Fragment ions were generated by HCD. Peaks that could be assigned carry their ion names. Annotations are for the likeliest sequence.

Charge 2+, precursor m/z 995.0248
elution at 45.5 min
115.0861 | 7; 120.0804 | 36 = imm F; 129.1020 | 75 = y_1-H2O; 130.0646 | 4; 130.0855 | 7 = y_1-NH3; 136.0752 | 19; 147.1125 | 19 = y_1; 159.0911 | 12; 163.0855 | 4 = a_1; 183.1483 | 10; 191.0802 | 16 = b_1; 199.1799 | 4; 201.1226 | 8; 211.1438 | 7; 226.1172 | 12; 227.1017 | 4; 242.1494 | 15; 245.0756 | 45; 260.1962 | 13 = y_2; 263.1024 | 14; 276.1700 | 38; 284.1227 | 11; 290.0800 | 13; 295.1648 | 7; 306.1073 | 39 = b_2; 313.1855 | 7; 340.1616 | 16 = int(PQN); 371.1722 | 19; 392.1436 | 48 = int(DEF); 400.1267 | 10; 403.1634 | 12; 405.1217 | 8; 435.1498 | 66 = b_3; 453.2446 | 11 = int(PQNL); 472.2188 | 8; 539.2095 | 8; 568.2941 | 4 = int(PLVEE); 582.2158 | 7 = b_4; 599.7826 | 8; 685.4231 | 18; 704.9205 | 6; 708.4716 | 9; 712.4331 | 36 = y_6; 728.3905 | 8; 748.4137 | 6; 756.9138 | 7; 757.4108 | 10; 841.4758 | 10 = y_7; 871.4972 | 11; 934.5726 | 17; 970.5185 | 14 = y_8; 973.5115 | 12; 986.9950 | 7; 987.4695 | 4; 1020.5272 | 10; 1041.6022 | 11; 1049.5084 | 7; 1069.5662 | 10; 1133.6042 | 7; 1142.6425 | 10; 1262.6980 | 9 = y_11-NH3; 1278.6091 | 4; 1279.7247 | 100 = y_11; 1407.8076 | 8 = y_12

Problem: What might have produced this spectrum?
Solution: [Carbamyl]-FDEFKPLVEEPQNLIK
Posterior probability: 99%

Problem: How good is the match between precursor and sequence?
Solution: A theoretical m/z of 995.0200 puts the error at +4.8 ppm.

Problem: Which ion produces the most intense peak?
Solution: mz=1279.7247; ion=y_11; description=the last 11 residues (PLVEEPQNLIK), charge 1+

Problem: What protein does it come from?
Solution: Albumin (ALB, P02768), residues 398 to 413.

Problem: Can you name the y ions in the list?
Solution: y1, y2, y6, y7, y8, y11 and y12.